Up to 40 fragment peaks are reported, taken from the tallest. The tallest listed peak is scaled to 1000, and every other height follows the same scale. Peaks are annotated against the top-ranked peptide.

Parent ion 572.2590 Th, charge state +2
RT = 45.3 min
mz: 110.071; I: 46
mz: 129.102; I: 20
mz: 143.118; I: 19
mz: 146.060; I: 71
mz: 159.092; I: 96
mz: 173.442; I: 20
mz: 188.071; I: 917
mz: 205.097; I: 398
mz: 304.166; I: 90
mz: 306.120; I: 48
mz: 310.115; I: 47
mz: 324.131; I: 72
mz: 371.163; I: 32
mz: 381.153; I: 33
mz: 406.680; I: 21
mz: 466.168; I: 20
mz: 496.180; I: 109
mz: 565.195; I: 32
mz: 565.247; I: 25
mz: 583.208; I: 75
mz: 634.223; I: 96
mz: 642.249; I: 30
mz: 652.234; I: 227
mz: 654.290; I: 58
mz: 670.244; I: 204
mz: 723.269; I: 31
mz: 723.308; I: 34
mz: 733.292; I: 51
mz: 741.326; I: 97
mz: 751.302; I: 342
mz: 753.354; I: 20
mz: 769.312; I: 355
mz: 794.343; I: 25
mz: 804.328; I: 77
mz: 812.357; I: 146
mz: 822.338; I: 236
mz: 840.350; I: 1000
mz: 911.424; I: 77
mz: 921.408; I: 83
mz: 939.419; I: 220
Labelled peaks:
  205.097 y1
  304.166 y2
  324.131 b3
  381.153 b4
  496.180 b5
  583.208 b6
  670.244 b7
  769.312 b8
  840.350 b9
  939.419 b10
  306.120 b3-H2O
  565.195 b6-H2O
  652.234 b7-H2O
  751.302 b8-H2O
  822.338 b9-H2O
  921.408 b10-H2O
  642.249 a7
  812.357 a9
  911.424 a10
  310.115 int(HGD)
  110.071 H immonium
  159.092 W immonium
Assignment: GEHGDSSVAVW
How sure: 0.99
Modified residues: none
Formula: C49H70N14O18
Monoisotopic mass: 1142.4993 Da
Precursor error: +3.7 ppm
Intensity explained: 71%
Backbone bonds with an ion: 8 of 10
Protein: L-lactate dehydrogenase B chain (LDHB, P07195)
Residues: 192-202
Species: Homo sapiens
Stretches of unproven order: G1-H3

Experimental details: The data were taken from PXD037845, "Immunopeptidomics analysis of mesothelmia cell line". Species of origin: Homo sapiens. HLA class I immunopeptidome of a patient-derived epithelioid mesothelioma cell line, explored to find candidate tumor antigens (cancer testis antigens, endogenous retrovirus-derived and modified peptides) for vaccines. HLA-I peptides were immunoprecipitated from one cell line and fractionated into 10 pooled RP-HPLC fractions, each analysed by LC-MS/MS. The analysis was done without digesting the sample with a protease. Source instrument: Orbitrap Fusion.